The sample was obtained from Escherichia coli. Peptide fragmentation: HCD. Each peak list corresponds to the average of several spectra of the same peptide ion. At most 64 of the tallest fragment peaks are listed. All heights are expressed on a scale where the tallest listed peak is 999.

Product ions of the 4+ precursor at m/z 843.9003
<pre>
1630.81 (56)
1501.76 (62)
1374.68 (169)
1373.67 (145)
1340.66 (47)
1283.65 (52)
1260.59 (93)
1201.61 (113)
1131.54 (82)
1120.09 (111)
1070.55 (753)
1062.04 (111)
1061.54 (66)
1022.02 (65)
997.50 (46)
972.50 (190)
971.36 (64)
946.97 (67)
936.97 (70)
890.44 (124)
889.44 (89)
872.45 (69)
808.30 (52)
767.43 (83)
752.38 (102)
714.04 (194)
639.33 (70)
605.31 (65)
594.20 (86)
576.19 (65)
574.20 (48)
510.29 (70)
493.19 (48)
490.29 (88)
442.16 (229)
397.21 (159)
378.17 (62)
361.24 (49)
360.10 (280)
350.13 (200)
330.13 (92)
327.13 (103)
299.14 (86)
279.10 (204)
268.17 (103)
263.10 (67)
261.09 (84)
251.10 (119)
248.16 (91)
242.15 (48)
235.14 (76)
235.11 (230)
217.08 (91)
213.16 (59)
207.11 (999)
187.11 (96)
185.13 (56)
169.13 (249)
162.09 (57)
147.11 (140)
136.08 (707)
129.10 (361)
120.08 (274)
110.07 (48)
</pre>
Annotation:
147.11: y1 +K
248.16: y2 +T
361.24: y3 +I
490.29: y4 +E
605.31: y5 +D
752.38: y6 +F
889.44: y7 +H
1131.54: y9 +NQ
1260.59: y10 +E
1373.67: y11 +L
1501.76: y12 +K
1630.81: y13 +E
872.45: y14(2+) +I
936.97: y15(2+) +E
972.50: y16(2+) +A
1022.02: y17(2+) +V
1070.55: y18(2+) +P
714.04: y18(3+)
1120.09: y19(2+) +V
1201.61: y20(2+) +Y
1340.66: y22(2+) +DY
235.11: b2 +SF
350.13: b3 +D
594.20: b5 +ED
808.30: b7 +VD
971.36: b8 +Y
129.10: y1-H2O
1061.54: y18-H2O(2+)
1062.04: y18-NH3(2+)
576.19: b5-H2O
207.11: a2
251.10: int DY-CO
263.10: int FD
268.17: int PVA
279.10: int DY
299.14: int YY-CO
327.13: int YY
330.13: int DVD
360.10: int DED
378.17: int VDY
397.21: int PVAE
442.16: int DYY
493.19: int DVDY
510.29: int PVAEI
639.33: int PVAEIE
110.07: immonium H
120.08: immonium F
136.08: immonium Y
1374.68: y11 M+1
Peptide call: SFDEDVDYYVPVAEIEKLENQHFDEITK
Confidence: almost certain
Runners-up: none close
Mods: none | Formula: C152H222N34O53 | Bond coverage: 24 of 27 | Source protein: Cytochrome bo(3) ubiquinol oxidase subunit 1 (cyoB, P0ABI8)